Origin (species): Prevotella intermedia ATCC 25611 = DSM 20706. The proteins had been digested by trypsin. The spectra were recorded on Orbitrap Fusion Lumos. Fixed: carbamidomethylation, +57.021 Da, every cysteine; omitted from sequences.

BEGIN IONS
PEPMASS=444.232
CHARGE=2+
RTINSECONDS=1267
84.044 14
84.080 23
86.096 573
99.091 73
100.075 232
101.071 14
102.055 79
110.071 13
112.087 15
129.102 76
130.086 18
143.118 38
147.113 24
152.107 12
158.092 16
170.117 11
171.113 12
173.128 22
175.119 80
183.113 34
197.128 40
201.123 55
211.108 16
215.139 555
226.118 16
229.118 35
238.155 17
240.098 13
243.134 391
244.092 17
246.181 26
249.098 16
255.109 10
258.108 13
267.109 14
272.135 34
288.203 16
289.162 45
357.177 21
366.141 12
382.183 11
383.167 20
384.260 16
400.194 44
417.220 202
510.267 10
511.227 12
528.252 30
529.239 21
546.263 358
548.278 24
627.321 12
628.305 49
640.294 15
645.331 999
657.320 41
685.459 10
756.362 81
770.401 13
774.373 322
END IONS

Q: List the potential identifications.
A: LEVEQNR
Conf.: high
Could also be: none

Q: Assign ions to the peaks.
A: 84.044: immonium E-H2O | 86.096: immonium L/I | 101.071: immonium Q | 102.055: immonium E | 112.087: immonium R-NH3 | 158.092: y1-NH3 | 175.119: y1 | 201.123: int(EV-CO) | 211.108: int(EV-H2O) | 215.139: a2 | 229.118: int(EV) | 240.098: int(EQ-H2O) | 243.134: b2 | 258.108: int(EQ) | 272.135: y2-NH3 | 289.162: y2 | 357.177: int(VEQ) | 400.194: y3-NH3 | 417.220: y3 | 528.252: y4-H2O | 529.239: y4-NH3 | 546.263: y4 | 627.321: y5-H2O | 628.305: y5-NH3 | 645.331: y5 | 756.362: y6-H2O | 774.373: y6